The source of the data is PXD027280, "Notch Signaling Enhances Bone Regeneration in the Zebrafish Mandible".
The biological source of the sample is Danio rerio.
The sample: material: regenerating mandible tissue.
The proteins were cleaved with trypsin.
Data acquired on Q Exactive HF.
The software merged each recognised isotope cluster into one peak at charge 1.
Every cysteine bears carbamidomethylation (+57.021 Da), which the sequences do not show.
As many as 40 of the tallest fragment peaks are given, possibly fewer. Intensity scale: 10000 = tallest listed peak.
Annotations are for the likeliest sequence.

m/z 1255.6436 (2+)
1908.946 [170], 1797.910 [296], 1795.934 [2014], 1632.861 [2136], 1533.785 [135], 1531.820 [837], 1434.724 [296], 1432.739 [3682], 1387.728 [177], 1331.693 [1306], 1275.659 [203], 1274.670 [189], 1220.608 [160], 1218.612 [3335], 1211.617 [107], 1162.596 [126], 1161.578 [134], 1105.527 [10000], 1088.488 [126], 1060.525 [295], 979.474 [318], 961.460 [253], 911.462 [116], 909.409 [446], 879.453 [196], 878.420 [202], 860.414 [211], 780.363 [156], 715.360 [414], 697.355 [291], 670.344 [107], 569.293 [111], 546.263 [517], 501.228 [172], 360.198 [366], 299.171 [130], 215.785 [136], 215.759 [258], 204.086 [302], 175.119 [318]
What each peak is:
ion	m/z
y1	175.119
y3	360.198
y5	546.263
y8	909.409
y10	1105.527
y11	1218.612
y12	1331.693
y13	1432.739
y14	1531.820
y15	1632.861
y16	1795.934
b3	299.171
b5	501.228
b7	715.360
b8	878.420
b9	979.474
y10-NH3	1088.488
b7-H2O	697.355
b8-H2O	860.414
b9-H2O	961.460
b10-H2O	1060.525
b11-H2O	1161.578
b12-H2O	1274.670
b12-NH3	1275.659
b13-H2O	1387.728
Plausible peptides:
- GLQSDTLYTVTLIPVYAEGEGQR: 0.99
Mods: none
Molecular formula: C111H176N28O38
Explained intensity: 91%
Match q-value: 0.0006
Species: Danio rerio
Precursor neutral mass: 2509.273 Da
Order taken from the database: G1-Q3, S4-D5, T6-L7, P14-V15, Y16-E18, G19-E20, G21-Q22